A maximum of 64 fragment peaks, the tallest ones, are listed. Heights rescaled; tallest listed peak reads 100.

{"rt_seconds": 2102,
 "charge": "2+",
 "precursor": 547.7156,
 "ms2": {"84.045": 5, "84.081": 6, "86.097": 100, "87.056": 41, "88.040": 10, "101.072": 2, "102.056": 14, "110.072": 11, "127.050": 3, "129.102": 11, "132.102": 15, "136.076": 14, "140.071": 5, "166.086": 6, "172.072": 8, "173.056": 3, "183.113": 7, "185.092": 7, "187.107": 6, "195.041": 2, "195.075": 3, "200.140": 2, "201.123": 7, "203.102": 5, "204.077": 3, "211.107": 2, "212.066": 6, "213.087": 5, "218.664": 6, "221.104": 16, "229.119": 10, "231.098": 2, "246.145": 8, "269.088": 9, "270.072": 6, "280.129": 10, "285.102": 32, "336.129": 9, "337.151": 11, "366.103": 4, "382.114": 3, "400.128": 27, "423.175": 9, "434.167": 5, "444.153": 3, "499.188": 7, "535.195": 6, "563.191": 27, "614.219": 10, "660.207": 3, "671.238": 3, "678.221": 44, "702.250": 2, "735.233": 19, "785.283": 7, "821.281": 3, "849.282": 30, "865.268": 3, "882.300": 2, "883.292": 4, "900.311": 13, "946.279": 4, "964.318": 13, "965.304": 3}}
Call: M(ox)HDYDGNNL
Assignment confidence: confident
Modified residues: oxidation on M1
Bonds covered: 7 of 8
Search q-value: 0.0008
Species: Homo sapiens
Neutral mass: 1093.417 Da
Order taken from the database: M1-H2
Fragment matches:
86.097	imm. L/I
87.056	imm. N
88.040	imm. D
110.072	imm. H
132.102	y1+
136.076	imm. Y
172.072	int GN
173.056	int DG
221.104	b2-CH4SO+
229.119	y2-NH3+
246.145	y2+
285.102	b2+
336.129	b3-CH4SO+
382.114	b3-H2O+
400.128	b3+
535.195	a4+
563.191	b4+
614.219	b5-CH4SO+
660.207	b5-H2O+
671.238	b6-CH4SO+
678.221	b5+
735.233	b6+
785.283	b7-CH4SO+
849.282	b7+

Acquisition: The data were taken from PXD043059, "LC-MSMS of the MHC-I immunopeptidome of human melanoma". The sample was prepared from Homo sapiens. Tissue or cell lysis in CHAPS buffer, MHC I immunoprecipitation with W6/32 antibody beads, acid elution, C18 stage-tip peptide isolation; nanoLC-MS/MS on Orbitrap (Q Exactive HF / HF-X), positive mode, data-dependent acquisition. The analysis was done without digesting the sample with a protease.